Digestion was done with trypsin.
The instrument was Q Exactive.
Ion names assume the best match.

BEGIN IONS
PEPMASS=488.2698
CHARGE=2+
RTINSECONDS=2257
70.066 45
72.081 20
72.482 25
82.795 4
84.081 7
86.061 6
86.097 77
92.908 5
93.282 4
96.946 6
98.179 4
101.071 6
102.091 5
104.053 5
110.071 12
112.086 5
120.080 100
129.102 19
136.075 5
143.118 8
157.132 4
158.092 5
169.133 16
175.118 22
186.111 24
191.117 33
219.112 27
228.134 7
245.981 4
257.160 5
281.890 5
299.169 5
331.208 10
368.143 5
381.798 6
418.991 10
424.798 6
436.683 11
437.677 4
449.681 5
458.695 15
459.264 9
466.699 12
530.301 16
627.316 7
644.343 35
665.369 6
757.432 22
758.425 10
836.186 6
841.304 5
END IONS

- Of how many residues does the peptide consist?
  Residues: 9.

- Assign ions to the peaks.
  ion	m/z
y1	175.118
y3	331.208
y4	459.264
y5	530.301
y6	644.343
y7	757.432
b2	219.112
y1-NH3	158.092
y2-NH3	257.160
b6-H2O	627.316
a2	191.117
int LN	228.134
int ALN	299.169
imm(V)	72.081
imm(L/I)	86.097
imm(Q)	101.071
imm(R-NH3)	112.086
imm(F)	120.080

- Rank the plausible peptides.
  #1 FALNAQGVR | 99%